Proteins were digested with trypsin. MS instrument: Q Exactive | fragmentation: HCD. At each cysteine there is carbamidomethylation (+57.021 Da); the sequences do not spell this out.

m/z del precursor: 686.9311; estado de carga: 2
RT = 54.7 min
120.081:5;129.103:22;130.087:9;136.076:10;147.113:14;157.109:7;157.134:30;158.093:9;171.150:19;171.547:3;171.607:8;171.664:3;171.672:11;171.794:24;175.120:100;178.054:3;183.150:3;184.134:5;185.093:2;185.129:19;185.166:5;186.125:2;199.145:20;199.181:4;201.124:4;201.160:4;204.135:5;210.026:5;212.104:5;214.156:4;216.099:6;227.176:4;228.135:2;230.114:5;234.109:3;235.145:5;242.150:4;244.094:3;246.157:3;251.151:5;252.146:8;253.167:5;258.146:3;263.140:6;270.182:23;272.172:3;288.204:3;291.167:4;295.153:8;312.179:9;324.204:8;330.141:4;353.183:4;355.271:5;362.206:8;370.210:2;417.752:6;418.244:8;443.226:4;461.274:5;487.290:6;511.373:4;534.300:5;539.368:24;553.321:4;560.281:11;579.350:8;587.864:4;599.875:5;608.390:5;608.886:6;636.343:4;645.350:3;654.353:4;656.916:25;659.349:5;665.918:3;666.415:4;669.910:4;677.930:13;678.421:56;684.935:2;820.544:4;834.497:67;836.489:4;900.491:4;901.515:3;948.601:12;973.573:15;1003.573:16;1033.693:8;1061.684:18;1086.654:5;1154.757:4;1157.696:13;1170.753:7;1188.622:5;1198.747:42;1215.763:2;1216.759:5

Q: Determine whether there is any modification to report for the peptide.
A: None to report.

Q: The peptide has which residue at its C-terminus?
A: Arginine, symbol R.

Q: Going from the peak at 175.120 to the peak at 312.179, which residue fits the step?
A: A difference of 137.059 is observed; it matches histidine (H), residue mass 137.059.

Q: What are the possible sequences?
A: VVAIRPAIQIHR
Estimated probability: 0.99

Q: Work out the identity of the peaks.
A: {"y1": 175.12, "y7": 834.50, "parent-NH3^2+": 678.42, "b11": 1198.75, "AI-CO internal": 157.13, "b5": 539.37, "b3": 270.18, "b2": 199.15, "AI internal": 185.13, "a2": 171.15, "b10": 1061.68, "y8-NH3": 973.57, "y10-NH3": 1157.70, "parent-H2O^2+": 677.93, "b9": 948.60, "y2": 312.18, "y1-NH3": 158.09, "y10-NH3^2+": 579.35, "a10": 1033.69, "y2-NH3": 295.15, "a11": 1170.75, "y1-H2O": 157.11, "y7^2+": 417.75, "y8-NH3^2+": 487.29, "y9-NH3": 1086.65, "IH internal": 251.15, "b11^2+": 599.88, "b8": 820.54, "y10^2+": 587.86, "IQ-CO internal": 214.16, "y4": 553.32, "a5": 511.37, "IQ internal": 242.15}

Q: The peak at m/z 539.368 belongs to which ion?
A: For m/z 539.368, the assignment is b5: the first 5 residues (VVAIR), charge 1+.

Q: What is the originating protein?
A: Chondroitin sulfate proteoglycan 4 (CSPG4, Q6UVK1), residues 656 to 667.

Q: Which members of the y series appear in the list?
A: y1, y2, y4, y7 and y10.

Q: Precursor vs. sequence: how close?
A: Since the calculated m/z is 686.9304, the error works out to +1.0 ppm.